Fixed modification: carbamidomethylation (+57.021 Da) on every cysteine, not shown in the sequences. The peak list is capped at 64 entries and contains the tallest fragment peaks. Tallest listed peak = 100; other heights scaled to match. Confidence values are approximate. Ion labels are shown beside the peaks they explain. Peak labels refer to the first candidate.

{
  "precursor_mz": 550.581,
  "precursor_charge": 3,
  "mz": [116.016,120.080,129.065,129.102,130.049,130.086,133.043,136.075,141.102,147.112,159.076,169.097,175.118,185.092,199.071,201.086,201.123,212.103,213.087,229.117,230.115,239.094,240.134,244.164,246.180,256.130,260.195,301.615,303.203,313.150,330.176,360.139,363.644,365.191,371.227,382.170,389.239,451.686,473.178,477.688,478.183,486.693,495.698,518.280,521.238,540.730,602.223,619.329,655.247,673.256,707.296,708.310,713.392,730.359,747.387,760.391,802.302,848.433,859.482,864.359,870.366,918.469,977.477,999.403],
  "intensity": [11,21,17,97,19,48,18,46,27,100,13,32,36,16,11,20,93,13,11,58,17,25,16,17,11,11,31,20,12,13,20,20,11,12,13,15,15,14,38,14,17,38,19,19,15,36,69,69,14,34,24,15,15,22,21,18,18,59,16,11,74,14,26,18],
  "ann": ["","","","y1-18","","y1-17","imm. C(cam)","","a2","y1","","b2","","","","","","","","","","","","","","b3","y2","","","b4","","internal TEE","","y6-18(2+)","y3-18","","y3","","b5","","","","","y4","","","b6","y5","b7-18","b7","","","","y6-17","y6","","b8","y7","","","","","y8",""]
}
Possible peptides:
- PASGCEAETQTEELK | 99%
Monoisotopic mass: 1648.7250 Da
Intensity explained: 48%
Source protein: Cation-independent mannose-6-phosphate receptor (IGF2R, P11717)
Neutral mass: 1648.721 Da
Order taken from the database: P1-A2

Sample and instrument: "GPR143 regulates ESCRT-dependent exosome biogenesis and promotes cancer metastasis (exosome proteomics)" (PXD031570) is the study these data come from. Material from Homo sapiens was analysed. Sample conditions: strain: MCF7; material: exosomes. Spectra were acquired on Q Exactive.